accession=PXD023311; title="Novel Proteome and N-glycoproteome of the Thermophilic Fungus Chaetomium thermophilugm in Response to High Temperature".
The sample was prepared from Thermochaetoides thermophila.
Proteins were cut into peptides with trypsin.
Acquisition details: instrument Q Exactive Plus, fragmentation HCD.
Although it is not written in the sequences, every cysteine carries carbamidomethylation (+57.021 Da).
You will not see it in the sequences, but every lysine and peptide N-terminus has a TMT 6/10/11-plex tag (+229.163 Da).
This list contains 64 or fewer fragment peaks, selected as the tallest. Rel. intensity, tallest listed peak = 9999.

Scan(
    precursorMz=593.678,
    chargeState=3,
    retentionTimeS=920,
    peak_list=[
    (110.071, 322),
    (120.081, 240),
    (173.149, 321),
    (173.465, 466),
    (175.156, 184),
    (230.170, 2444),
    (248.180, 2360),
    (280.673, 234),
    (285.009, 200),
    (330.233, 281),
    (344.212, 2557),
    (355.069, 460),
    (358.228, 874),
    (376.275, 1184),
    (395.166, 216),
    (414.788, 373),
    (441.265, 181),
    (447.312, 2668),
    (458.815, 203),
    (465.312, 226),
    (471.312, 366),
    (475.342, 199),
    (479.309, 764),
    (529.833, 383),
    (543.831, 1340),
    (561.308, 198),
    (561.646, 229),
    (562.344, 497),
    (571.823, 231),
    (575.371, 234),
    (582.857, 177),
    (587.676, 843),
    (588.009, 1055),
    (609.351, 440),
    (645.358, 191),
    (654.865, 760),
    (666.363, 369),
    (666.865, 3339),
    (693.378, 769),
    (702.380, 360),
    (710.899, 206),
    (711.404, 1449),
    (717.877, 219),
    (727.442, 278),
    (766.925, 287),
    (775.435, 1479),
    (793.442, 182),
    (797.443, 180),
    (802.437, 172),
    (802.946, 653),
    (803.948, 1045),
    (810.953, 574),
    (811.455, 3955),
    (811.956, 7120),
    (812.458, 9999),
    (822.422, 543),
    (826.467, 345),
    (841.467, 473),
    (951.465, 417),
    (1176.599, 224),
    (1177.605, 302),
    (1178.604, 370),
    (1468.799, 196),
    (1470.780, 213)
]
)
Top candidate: QIKEEMDAK
P(correct): 0.99
Competing matches: -
Elemental formula: C69[13C]12H138N15[15N]3O23S; Matched intensity: 35%; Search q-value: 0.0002; Species: Chaetomium thermophilum; Measured neutral mass: 1778.012 Da; Order taken from the database: none
Peak identities:
230.170  intact tag
330.233  a1
358.228  b1
376.275  y1
414.788  b3++
447.312  y2
471.312  b2
479.309  b4++
543.831  b5++
562.344  y3
587.676  precursor-H2O+++
588.009  precursor-NH3+++
609.351  b6++
654.865  y7++
666.865  b7++
693.378  y4
702.380  b8++
711.404  y8++
822.422  y5
951.465  y6